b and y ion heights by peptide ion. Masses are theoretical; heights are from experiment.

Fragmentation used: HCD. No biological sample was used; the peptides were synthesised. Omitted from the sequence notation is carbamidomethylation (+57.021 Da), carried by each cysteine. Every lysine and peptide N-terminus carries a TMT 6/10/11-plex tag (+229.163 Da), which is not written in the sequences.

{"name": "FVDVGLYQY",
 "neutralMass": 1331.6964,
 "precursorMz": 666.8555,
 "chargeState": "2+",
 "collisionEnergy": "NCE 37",
 "x": [182.081, 310.140, 377.239, 476.307, 591.334, 690.402, 747.424, 860.508, 1023.571],
 "abundance": [6, 3, 9, 7, 42, 15, 100, 56, 7],
 "ion": ["y1+", "y2+", "b1+", "b2+", "b3+", "b4+", "b5+", "b6+", "b7+"]}

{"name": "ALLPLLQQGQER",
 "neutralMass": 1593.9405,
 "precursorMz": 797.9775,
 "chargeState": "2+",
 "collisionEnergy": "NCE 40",
 "x": [175.119, 301.207, 304.162, 414.291, 432.220, 489.242, 527.375, 617.300, 624.428, 737.512, 745.359, 850.596, 858.443, 971.527, 978.655, 1068.580, 1106.714, 1181.664, 1294.748, 1420.836],
 "abundance": [20, 71, 2, 100, 1, 6, 67, 6, 4, 22, 6, 12, 8, 5, 5, 85, 1, 18, 17, 3],
 "ion": ["y1+", "b1+", "y2+", "b2+", "y3+", "y4+", "b3+", "y5+", "b4+", "b5+", "y6+", "b6+", "y7+", "y8+", "b7+", "y9+", "b8+", "y10+", "y11+", "b11+"]}

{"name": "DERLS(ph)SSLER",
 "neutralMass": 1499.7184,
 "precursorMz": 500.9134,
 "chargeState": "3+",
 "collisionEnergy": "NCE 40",
 "x": [175.119, 304.162, 315.674, 345.197, 372.216, 417.246, 504.278, 514.250, 591.310],
 "abundance": [100, 9, 31, 60, 4, 11, 13, 3, 15],
 "ion": ["y1+", "y2+", "b3++", "b1+", "b4++", "y3+", "y4+", "y8++", "y5+"]}

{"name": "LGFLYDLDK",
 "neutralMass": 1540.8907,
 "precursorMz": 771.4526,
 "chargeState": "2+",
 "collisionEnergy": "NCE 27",
 "x": [343.254, 376.276, 400.276, 491.303, 547.344, 604.387, 660.428, 719.414, 823.492, 882.477, 938.518, 995.561, 1051.603, 1142.630, 1166.630, 1199.651],
 "abundance": [38, 100, 10, 10, 21, 65, 20, 16, 10, 24, 57, 12, 6, 6, 68, 31],
 "ion": ["b1+", "y1+", "b2+", "y2+", "b3+", "y3+", "b4+", "y4+", "b5+", "y5+", "b6+", "y6+", "b7+", "y7+", "b8+", "y8+"]}

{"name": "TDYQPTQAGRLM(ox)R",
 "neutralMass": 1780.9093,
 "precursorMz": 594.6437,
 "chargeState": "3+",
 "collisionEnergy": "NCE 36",
 "x": [175.119, 446.245, 609.308, 668.843, 674.346, 730.888, 737.367],
 "abundance": [45, 91, 64, 9, 18, 9, 100],
 "ion": ["y1+", "b2+", "b3+", "y11++", "b10++", "b11++", "b4+"]}

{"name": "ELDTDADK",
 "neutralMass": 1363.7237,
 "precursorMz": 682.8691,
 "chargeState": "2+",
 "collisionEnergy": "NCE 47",
 "x": [359.213, 376.276, 472.297, 491.303, 562.340, 587.324, 677.367, 688.371, 778.414, 803.398, 989.462],
 "abundance": [95, 100, 17, 16, 33, 71, 6, 7, 11, 34, 15],
 "ion": ["b1+", "y1+", "b2+", "y2+", "y3+", "b3+", "y4+", "b4+", "y5+", "b5+", "b7+"]}

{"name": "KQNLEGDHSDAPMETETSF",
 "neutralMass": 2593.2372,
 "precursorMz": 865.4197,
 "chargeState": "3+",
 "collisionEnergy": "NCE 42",
 "x": [166.086, 253.118, 294.218, 358.247, 415.268, 471.810, 536.332, 564.843, 587.428, 622.356, 690.885, 715.487, 734.401, 791.915, 827.433, 829.530, 942.614, 1071.656, 1128.678, 1243.705],
 "abundance": [16, 10, 2, 3, 10, 6, 15, 6, 7, 100, 13, 3, 5, 36, 6, 5, 2, 4, 1, 7],
 "ion": ["y1+", "y2+", "b1++", "b2++", "b3++", "b4++", "b5++", "b6++", "b1+", "b7++", "b8++", "b2+", "b9++", "b10++", "b11++", "b3+", "b4+", "b5+", "b6+", "b7+"]}